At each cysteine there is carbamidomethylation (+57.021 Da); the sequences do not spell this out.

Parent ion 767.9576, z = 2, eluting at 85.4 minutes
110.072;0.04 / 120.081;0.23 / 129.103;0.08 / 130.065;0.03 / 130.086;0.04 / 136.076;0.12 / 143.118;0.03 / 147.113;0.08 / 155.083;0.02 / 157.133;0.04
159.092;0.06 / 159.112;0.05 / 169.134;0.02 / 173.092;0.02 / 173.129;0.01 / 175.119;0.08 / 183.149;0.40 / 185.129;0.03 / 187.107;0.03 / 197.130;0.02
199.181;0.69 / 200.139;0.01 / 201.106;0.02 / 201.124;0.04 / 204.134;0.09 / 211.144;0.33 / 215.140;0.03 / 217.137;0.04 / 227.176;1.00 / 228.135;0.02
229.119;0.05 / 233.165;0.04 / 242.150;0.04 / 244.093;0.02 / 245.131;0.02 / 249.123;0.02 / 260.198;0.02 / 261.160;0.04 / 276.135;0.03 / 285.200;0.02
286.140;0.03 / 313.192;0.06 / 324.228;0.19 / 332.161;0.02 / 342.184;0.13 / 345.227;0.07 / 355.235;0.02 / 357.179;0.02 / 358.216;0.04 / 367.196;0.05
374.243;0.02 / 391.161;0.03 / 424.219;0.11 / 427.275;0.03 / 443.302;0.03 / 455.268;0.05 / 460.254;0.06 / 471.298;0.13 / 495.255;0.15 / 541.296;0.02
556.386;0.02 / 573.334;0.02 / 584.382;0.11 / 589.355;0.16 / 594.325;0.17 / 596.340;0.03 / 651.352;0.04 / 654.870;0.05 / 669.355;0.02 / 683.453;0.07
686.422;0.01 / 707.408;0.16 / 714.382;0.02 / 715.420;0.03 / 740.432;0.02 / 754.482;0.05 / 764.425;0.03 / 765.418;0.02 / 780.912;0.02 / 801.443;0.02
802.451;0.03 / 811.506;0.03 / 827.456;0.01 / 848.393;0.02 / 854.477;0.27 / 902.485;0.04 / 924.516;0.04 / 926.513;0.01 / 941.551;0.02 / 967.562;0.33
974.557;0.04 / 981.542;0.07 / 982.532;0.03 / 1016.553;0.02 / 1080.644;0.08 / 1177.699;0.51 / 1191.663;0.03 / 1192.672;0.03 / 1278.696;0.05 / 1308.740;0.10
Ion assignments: 147.113 [y1], 204.134 [y2], 367.196 [y3], 424.219 [y4], 495.255 [y5], 594.325 [y6], 707.408 [y7], 854.477 [y8], 967.562 [y9], 1080.644 [y10], 1177.699 [y11], 589.355 [y11++], 1308.740 [y12], 654.870 [y12++], 227.176 [b2], 358.216 [b3], 455.268 [b4], 129.103 [y1-H2O], 130.086 [y1-NH3], 187.107 [y2-NH3], 199.181 [a2], 427.275 [a4], 183.149 [PI-CO internal], 211.144 [PI internal], 217.137 [LM-CO internal], 228.135 [VAG internal], 233.165 [LF-CO internal], 245.131 [LM internal], 261.160 [LF internal], 324.228 [PIL internal], 342.184 [LMP internal], 374.243 [ILF internal], 471.298 [PILF internal], 584.382 [PILFI internal], 683.453 [PILFIV internal], 120.081 [imm F], 136.076 [imm Y]
Candidate sequences:
1. ILMPILFIVAGYGK, secure
Modifications: none
Elemental formula: C76H123N15O16S
Intensity explained: 77%
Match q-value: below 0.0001
Protein: DoxX family membrane protein (GPY51_09140, A0A6L9JHZ7)
Position in protein: 14-27
Residues the ladder does not order: none

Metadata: Sample source (organism): Photorhabdus laumondii. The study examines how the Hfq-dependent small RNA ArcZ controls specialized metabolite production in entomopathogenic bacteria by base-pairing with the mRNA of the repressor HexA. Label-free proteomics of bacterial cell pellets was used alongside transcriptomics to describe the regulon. Cleaved with trypsin. The instrument used was Q Exactive.